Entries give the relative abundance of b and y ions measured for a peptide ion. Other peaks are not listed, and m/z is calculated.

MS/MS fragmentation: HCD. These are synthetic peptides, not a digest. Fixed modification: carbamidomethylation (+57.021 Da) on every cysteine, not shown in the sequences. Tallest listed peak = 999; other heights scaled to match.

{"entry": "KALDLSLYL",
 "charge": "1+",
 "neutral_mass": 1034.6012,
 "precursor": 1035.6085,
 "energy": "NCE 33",
 "mz_array": [200.139,295.165,313.223,428.250,541.334,628.366,741.451,904.514],
 "intensity_array": [120,170,519,999,889,729,809,519],
 "ion": ["b2","y2","b3","b4","b5","b6","b7","b8"]}

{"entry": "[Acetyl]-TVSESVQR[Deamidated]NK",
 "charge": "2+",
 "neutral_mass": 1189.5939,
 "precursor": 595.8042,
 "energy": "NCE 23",
 "mz_array": [147.113,243.134,261.156,330.166,418.241,459.209,474.741,524.275,546.299,645.368,732.400,861.442,948.474],
 "intensity_array": [380,300,330,400,450,110,380,420,470,330,999,470,919],
 "ion": ["y1","b2","y2","b3","y3","b4","y8^2","y9^2","y4","y5","y6","y7","y8"]}

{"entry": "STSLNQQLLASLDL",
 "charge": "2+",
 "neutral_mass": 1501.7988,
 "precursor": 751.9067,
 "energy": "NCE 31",
 "mz_array": [189.087,276.119,389.203,503.246,518.282,759.363,872.447,985.531],
 "intensity_array": [303,151,182,303,272,757,999,575],
 "ion": ["b2","b3","b4","b5","y5","b7","b8","b9"]}

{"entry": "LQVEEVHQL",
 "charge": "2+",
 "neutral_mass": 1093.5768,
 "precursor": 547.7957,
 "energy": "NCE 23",
 "mz_array": [132.102,242.150,260.160,341.218,397.219,427.224,470.261,482.248,491.254,496.288,625.330,754.373,835.431,853.441,981.500],
 "intensity_array": [20,649,20,120,90,20,20,120,100,50,80,300,40,999,30],
 "ion": ["y1","b2","y2","b3","y3","y7^2","b4","b8^2","y8^2","y4","y5","y6","b7","y7","y8"]}

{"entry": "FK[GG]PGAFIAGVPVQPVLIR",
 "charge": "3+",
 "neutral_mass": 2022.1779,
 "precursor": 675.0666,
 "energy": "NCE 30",
 "mz_array": [175.119,288.203,381.700,390.214,401.287,438.242,461.298,473.761,502.272,510.832,597.408,615.325,725.467,762.393,824.535,875.477,921.588,946.515,1003.536,1020.656,1077.678,1102.604,1148.715],
 "intensity_array": [30,20,20,50,10,80,320,70,70,10,260,40,160,210,50,60,999,30,210,20,60,80,20],
 "ion": ["y1","y2","b6^2","b2","y3","b7^2","y8^2","b8^2","b9^2","y9^2","y5","b5","y6","b6","y7","b7","y8","b8","b9","y9","y10","b10","y11"]}

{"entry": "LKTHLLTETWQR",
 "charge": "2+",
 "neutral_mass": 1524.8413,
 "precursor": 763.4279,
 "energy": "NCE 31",
 "mz_array": [175.119,242.186,303.178,343.234,480.293,489.257,590.305,592.315,593.377,642.838,706.461,706.886,719.347,807.509,820.395,933.479,936.551,1037.599,1046.563,1183.622,1223.678,1284.670,1351.737],
 "intensity_array": [110,140,40,70,150,60,180,420,180,470,120,190,170,40,569,999,30,20,739,270,20,260,20],
 "ion": ["y1","b2","y2","b3","b4","y3","y4","y9^2","b5","y10^2","b6","y11^2","y5","b7","y6","y7","b8","b9","y8","y9","b10","y10","b11"]}

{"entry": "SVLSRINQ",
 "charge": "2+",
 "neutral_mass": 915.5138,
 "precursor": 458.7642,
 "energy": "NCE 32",
 "mz_array": [187.108,300.192,365.714,530.305,617.337,730.421],
 "intensity_array": [370,40,20,260,959,999],
 "ion": ["b2","b3","y6^2","y4","y5","y6"]}

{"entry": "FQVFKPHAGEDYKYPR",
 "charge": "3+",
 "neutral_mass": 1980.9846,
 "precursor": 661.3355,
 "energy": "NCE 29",
 "mz_array": [175.119,272.172,276.134,363.700,375.203,421.214,435.235,514.246,522.271,549.764,563.330,571.293,618.294,666.820,726.393,730.868,804.402,841.420,853.936,884.478,917.965,970.463,1027.484,1098.521,1235.580,1256.606,1332.633],
 "intensity_array": [50,50,599,50,130,30,80,40,20,80,40,40,140,779,140,210,480,80,999,20,70,30,190,170,30,30,180],
 "ion": ["y1","y2","b2","y5^2","b3","y6^2","y3","y8^2","b4","y9^2","y4","b10^2","y10^2","y11^2","y5","y12^2","y13^2","y6","y14^2","b7","y15^2","y7","y8","y9","y10","b11","y11"]}

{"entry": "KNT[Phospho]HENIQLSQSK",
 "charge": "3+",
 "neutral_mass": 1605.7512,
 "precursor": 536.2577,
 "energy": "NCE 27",
 "mz_array": [147.113,225.121,234.145,243.145,281.663,345.634,362.203,402.235,402.655,424.159,449.235,459.197,523.227,561.218,562.320,579.769,592.307,623.285,687.314,690.261,690.378,739.835,803.462,804.304,1045.446],
 "intensity_array": [100,20,140,50,30,120,50,80,609,20,509,450,569,50,999,150,90,30,30,70,869,120,170,280,30],
 "ion": ["y1","y4^2","y2","b2","y5^2","b5^2","y3","y7^2","b6^2","b3","y4","b7^2","b8^2","b4","y5","b9^2","y10^2","b10^2","b11^2","b5","y6","y12^2","y7","b6","b8"]}

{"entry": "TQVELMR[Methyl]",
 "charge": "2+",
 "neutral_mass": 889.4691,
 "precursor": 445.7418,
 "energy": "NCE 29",
 "mz_array": [189.135,230.114,320.175,329.182,331.189,433.259,562.302,661.370,789.429],
 "intensity_array": [160,420,70,10,20,150,420,999,40],
 "ion": ["y1","b2","y2","b3","y5^2","y3","y4","y5","y6"]}

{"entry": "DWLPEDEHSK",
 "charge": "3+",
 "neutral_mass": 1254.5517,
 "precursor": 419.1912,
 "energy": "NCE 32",
 "mz_array": [147.113,234.145,302.114,308.140,371.204,415.198,421.188,477.730,500.246,615.273,744.316,841.369],
 "intensity_array": [80,150,450,10,130,10,999,50,90,260,380,210],
 "ion": ["y1","y2","b2","y5^2","y3","b3","y7^2","y8^2","y4","y5","y6","y7"]}

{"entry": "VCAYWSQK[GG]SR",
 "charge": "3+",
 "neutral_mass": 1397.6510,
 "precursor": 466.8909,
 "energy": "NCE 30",
 "mz_array": [175.119,260.106,262.151,331.143,360.193,453.233,494.207,504.289,534.765,570.283,632.347,650.299,680.286,719.379,905.459,1068.522],
 "intensity_array": [140,310,350,330,40,150,100,659,50,50,549,50,70,999,519,200],
 "ion": ["y1","b2","y2","b3","y5^2","y6^2","b4","y3","y7^2","y8^2","y4","y9^2","b5","y5","y6","y7"]}

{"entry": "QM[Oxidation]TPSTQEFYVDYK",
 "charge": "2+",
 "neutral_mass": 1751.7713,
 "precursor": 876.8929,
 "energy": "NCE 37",
 "mz_array": [147.113,276.101,310.176,377.149,425.203,524.271,687.335,834.403,919.383,963.446,1091.504,1192.552,1279.584,1376.637,1477.685],
 "intensity_array": [460,270,999,60,450,260,230,170,10,120,40,50,50,90,20],
 "ion": ["y1","b2","y2","b3","y3","y4","y5","y6","b8","y7","y8","y9","y10","y11","y12"]}